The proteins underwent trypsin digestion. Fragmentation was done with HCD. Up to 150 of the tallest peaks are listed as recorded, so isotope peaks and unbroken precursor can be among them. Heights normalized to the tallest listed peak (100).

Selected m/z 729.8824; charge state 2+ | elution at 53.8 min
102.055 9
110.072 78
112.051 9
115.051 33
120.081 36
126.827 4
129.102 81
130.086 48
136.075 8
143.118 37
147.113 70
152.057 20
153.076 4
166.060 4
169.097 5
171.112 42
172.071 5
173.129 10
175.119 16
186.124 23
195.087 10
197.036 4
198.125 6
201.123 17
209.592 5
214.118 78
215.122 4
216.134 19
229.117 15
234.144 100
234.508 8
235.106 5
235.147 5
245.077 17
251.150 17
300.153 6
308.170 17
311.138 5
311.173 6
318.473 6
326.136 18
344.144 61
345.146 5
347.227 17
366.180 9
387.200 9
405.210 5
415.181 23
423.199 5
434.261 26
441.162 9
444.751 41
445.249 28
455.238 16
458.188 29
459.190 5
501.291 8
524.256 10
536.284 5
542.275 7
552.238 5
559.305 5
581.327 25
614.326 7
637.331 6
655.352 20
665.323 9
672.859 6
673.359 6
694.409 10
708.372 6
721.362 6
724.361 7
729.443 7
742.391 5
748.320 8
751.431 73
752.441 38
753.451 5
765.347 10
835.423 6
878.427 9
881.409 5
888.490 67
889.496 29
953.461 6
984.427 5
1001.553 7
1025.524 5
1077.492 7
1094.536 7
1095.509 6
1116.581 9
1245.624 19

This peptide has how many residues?
13 residues long.

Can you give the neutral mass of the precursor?
Neutral mass: 1457.750 Da; formula: (m/z − 1.00728) × 2.

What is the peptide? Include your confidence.
(+43.01)-AVEDIHGLFSLSK
Match confidence: very high

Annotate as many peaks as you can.
147.113 -> y1; 234.144 -> y2; 347.227 -> y3; 434.261 -> y4; 581.327 -> y5; 694.409 -> y6; 751.431 -> y7; 888.490 -> y8; 444.751 -> y8²⁺; 501.291 -> y9²⁺; 1245.624 -> y11; 672.859 -> y12²⁺; 115.051 -> b1; 214.118 -> b2; 458.188 -> b4; 765.347 -> b7; 878.427 -> b8; 129.102 -> y1-H2O; 130.086 -> y1-NH3; 216.134 -> y2-H2O; 614.326 -> y11-H2O²⁺; 1094.536 -> b10-H2O; 186.124 -> a2; 721.362 -> prec-NH3²⁺; 143.118 -> int GL-CO; 171.112 -> int GL; 173.129 -> int SL-CO; 195.087 -> int HG; 201.123 -> int SL; 229.117 -> int VE; 235.106 -> int FS; 245.077 -> int ED; 251.150 -> int IH; 308.170 -> int IHG; 326.136 -> int VED-H2O; 344.144 -> int VED; 405.210 -> int GLFS; 423.199 -> int DIHG; 455.238 -> int HGLF; 102.055 -> E immonium; 110.072 -> H immonium; 120.081 -> F immonium; 215.122 -> b2 isotope; 235.147 -> y2 isotope; 345.146 -> int VED isotope; 445.249 -> y8²⁺ isotope; 459.190 -> b4 isotope; 673.359 -> y12²⁺ isotope; 889.496 -> y8 isotope

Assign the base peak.
The ion y2 gives the peak at m/z 234.144; it corresponds to the last 2 residues (SK), charge 1+.

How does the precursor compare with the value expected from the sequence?
Calculated m/z 729.8830 implies an error of -0.8 ppm.